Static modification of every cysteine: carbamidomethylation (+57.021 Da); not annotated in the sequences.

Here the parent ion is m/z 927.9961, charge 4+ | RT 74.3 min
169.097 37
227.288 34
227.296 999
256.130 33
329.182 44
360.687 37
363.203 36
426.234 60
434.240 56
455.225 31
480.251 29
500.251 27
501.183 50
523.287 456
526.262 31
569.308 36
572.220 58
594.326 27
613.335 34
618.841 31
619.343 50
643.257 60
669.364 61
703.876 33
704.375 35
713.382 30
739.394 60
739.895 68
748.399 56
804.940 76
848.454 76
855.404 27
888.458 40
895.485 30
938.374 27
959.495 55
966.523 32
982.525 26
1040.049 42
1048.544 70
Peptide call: YRLPPGVDPAAVTSALSPEGVLSIQAAPASAQAPPPAAA
Match confidence: probable
Molecular formula: C166H266N44O52; Theoretical neutral mass: 3707.9523 Da; Error: +0.8 ppm; Intensity explained: 44%; Backbone bonds with an ion: 11 of 38; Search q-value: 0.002; Organism: Homo sapiens; Neutral mass: 3707.955 Da; Termini: one end was not made by the enzyme; Residues the ladder does not order: Y1-A11, S14-A15, P18-A27, P28-Q32, P36-A39
Marked peaks: 256.130 (internal PAS), 329.182 (y4), 363.203 (internal APPP), 426.234 (y5), 434.240 (internal PPPAA), 455.225 (internal PASAQ), 523.287 (y6), 526.262 (internal PASAQA), 569.308 (b11++), 594.326 (y7), 618.841 (b12++), 669.364 (b13++), 703.876 (b14-H2O++), 704.375 (b14-H2O++ isotope), 739.394 (b15-H2O++), 739.895 (b15-H2O++ isotope), 748.399 (b15++), 804.940 (b16++), 848.454 (b17++), 1048.544 (y12)

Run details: The biological material was derived from Homo sapiens. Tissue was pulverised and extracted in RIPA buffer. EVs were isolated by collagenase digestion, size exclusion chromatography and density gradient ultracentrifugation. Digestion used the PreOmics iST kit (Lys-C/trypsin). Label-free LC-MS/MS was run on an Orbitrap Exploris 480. The protein sample was treated with trypsin for digestion. These are HCD spectra acquired on Orbitrap Exploris 480.